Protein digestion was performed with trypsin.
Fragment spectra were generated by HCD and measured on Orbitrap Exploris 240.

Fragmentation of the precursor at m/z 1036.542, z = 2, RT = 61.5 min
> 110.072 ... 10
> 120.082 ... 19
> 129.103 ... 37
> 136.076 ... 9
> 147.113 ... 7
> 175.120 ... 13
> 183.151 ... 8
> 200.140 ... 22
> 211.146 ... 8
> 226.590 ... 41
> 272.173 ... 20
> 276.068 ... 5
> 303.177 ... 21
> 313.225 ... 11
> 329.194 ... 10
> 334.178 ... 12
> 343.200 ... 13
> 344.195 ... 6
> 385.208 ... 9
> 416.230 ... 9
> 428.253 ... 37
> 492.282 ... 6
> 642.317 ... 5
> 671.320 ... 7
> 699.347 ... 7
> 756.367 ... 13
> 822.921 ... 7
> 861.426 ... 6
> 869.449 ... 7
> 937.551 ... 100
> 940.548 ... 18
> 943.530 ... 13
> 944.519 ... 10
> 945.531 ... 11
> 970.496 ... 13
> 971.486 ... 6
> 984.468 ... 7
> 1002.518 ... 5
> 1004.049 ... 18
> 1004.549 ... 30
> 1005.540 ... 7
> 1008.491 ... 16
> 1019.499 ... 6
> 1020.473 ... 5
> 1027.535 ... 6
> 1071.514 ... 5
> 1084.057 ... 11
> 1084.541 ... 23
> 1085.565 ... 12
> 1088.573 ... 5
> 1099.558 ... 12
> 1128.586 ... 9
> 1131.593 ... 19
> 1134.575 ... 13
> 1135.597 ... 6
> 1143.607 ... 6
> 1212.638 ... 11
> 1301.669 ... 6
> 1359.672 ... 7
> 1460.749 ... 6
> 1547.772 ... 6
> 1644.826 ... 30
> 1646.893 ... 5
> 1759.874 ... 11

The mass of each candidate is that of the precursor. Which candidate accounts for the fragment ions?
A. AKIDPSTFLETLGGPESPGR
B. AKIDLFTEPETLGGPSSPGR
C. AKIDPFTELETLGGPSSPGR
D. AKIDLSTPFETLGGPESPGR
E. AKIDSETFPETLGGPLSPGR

A, i.e. AKIDPSTFLETLGGPESPGR.

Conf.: confident
Interpreted peaks:
| m/z | ion |
|---|---|
| 175.120 | y1 |
| 329.194 | y3 |
| 416.230 | y4 |
| 642.317 | y6 |
| 699.347 | y7 |
| 756.367 | y8 |
| 869.449 | y9 |
| 970.496 | y10 |
| 1099.558 | y11 |
| 1212.638 | y12 |
| 1359.672 | y13 |
| 1460.749 | y14 |
| 1547.772 | y15 |
| 1644.826 | y16 |
| 822.921 | y16 2+ |
| 1759.874 | y17 |
| 200.140 | b2 |
| 313.225 | b3 |
| 428.253 | b4 |
| 1085.565 | b10-NH3 |
| 1027.535 | precursor-H2O 2+ |
| 120.082 | imm F |